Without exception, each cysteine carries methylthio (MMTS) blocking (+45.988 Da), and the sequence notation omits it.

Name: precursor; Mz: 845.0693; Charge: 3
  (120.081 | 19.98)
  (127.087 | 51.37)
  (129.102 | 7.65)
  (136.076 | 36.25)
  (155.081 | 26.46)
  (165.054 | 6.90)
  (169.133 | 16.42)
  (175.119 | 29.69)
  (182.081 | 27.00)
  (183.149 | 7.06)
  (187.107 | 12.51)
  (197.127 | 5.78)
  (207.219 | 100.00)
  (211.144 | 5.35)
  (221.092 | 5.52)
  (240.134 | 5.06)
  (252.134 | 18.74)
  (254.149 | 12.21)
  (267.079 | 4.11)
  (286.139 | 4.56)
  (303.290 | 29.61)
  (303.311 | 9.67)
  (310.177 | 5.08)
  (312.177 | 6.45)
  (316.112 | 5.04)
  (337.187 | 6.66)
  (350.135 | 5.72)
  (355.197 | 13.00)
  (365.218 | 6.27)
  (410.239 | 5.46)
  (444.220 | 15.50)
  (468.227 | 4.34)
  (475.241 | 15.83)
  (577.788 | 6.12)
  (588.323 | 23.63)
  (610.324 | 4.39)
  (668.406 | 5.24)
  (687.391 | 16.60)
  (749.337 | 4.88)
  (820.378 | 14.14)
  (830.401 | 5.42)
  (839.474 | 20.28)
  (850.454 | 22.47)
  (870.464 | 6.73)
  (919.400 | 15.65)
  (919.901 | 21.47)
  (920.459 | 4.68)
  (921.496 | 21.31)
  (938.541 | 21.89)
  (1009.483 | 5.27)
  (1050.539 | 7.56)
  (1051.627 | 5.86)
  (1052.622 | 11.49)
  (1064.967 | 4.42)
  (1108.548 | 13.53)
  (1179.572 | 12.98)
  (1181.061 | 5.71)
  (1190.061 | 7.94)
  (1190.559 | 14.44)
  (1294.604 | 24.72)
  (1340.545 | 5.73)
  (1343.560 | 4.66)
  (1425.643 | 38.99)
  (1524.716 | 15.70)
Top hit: GPPLSEGEELVMDEEAYVLYHR
ID confidence: secure
Other contenders: nothing close
PTMs: none
Elemental formula: C112H169N27O38S
Monoisotopic mass: 2532.1843 Da
Explained intensity: 48%
Backbone bonds with an ion: 15 of 21
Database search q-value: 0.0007
Protein match: Glutamate-rich WD repeat-containing protein 1 (Grwd1, Q810D6)
Position in protein: 38-59
Fragment annotation:
ion	m/z
a2	127.087
Y immonium	136.076
b2	155.081
y1	175.119
int PL-CO	183.149
int PL	211.144
b3	252.134
y2	312.177
int EGE	316.112
b4	365.218
y3	475.241
y4	588.323
y5	687.391
b8-H2O	749.337
y6	850.454
y7	921.496
b10	1009.483
y8	1050.539
b11	1108.548
y9	1179.572
y20-H2O 2+	1181.061
y20 2+	1190.061
y20 2+ isotope	1190.559
y10	1294.604
y11	1425.643
y12	1524.716

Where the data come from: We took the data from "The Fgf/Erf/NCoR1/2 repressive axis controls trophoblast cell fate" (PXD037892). The biological source of the sample is Mus musculus. Sample conditions: strain: TSGFP trophoblast stem cell line; material: trophoblast stem cells; genotype: Tbl1x-3xFlag overexpression; treatment: PD0325901; dose: 3 µM; extract: anti-FLAG co-immunoprecipitation of nuclear extract, on-bead digest; method: Q Exactive HF. Enzyme: trypsin. Method used for fragmentation: HCD.